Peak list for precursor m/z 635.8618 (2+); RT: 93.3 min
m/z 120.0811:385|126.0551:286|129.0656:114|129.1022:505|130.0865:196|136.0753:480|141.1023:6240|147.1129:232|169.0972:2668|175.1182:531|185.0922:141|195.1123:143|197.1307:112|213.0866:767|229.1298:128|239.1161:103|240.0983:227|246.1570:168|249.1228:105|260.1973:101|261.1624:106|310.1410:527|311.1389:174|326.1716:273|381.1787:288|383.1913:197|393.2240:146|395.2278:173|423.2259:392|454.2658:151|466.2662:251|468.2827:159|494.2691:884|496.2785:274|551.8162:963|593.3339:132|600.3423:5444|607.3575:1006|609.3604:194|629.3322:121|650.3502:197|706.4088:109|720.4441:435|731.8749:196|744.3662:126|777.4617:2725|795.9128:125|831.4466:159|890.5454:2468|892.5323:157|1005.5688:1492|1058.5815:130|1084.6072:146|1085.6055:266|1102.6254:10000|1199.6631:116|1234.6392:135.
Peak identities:
175.1182,y1 +R
246.1570,y2 +A
393.2240,y3 +F
607.3575,y5 +IT
720.4441,y6 +L
890.5454,y8 +LG
1005.5688,y9 +D
1102.6254,y10 +P
551.8162,y10(2+)
1199.6631,y11 +P
600.3423,y11(2+)
169.0972,b2 +AP
381.1787,b4 +PD
494.2691,b5 +L
777.4617,b8 +GLI
229.1298,y2-NH3
1084.6072,y10-H2O
1085.6055,y10-NH3
141.1023,a2
466.2662,a5
185.0922,internal PD-CO
195.1123,internal PP
213.0866,internal PD
249.1228,internal TF
310.1410,internal PPD
326.1716,internal PDL
383.1913,internal PDLG
423.2259,internal PPDL
496.2785,internal PDLGL
609.3604,internal PDLGLI
120.0811,F immonium
Call: APPDLGLITFAR [very high]
Modifications: none
Error: +0.7 ppm
Explained intensity: 89%
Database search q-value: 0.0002
Measured neutral mass: 1269.709 Da

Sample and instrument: Digestion of the proteins employed trypsin. Mass spectrometer: Q Exactive HF.